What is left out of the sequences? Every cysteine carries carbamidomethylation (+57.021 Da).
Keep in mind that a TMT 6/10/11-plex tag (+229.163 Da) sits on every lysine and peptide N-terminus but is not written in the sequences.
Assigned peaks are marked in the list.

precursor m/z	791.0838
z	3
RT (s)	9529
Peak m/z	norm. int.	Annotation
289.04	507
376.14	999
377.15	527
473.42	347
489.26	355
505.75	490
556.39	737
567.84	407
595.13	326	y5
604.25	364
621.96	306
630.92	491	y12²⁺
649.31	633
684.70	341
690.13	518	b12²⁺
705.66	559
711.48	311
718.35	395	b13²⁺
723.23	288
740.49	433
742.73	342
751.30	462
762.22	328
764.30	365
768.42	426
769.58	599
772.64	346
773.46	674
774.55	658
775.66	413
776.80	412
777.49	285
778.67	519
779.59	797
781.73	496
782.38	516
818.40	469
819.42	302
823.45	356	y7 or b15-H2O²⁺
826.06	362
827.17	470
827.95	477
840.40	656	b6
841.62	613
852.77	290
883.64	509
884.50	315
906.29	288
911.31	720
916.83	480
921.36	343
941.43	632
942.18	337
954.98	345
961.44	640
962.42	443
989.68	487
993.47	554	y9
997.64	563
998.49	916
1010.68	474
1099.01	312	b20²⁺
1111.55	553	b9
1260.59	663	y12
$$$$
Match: AEEPLAAVTPAVGLDLGM(ox)DTR (prob. 90%)
Elemental formula: C99[13C]4H172N25[15N]O35S
Theoretical neutral mass: 2370.2304 Da
Precursor error: -0.3 ppm
Matched intensity: 16%
Backbone bonds with an ion: 6 of 20
Species: Homo sapiens
Measured neutral mass: 2370.230 Da
Residues whose order the peaks leave open: A1-A6, A7-T9, P10-V12, L14-L16, G17-T20

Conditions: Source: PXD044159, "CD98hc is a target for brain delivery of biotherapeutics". Organism(s): Homo sapiens. Proteins were proteolysed with trypsin. MS2 spectra: CID, acquired on Orbitrap Fusion. Low-resolution MS/MS; allow 0.5 m/z on fragment masses.